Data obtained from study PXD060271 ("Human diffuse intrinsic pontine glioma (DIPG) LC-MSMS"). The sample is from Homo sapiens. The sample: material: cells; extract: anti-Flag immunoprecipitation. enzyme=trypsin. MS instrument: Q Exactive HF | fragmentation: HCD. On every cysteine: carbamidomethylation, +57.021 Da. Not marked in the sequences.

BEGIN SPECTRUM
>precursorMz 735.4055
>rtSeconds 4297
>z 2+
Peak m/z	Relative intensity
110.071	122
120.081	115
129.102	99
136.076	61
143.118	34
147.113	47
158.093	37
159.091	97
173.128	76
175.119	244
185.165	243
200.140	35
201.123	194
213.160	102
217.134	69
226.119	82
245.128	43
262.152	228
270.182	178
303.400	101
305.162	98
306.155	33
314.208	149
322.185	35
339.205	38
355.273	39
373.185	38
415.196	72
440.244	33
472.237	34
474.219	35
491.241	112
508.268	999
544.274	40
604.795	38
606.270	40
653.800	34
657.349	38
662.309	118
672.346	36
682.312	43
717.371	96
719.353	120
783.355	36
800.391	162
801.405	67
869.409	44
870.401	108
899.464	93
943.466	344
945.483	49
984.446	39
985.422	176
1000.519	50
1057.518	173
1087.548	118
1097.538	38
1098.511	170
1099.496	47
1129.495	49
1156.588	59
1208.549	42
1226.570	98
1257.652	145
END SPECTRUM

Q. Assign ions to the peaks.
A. {"185.17": "a2", "270.18": "b3", "800.39": "y8", "1257.65": "y13", "1087.55": "y11", "213.16": "b2", "129.10": "y1-H2O", "899.46": "y9", "136.08": "immonium Y", "1000.52": "y10", "147.11": "y1", "544.27": "y4", "672.35": "y6"}

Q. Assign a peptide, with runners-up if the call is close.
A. IVGLSTVGAGAYAYK
Confidence in the match: high
Next best: nothing close

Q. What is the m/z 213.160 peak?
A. For m/z 213.160, the assignment is b2: the first 2 residues (IV), charge 1+.

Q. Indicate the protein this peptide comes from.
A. Apoptosis-inducing factor 1, mitochondrial (AIFM1, O95831), residues 72 to 86.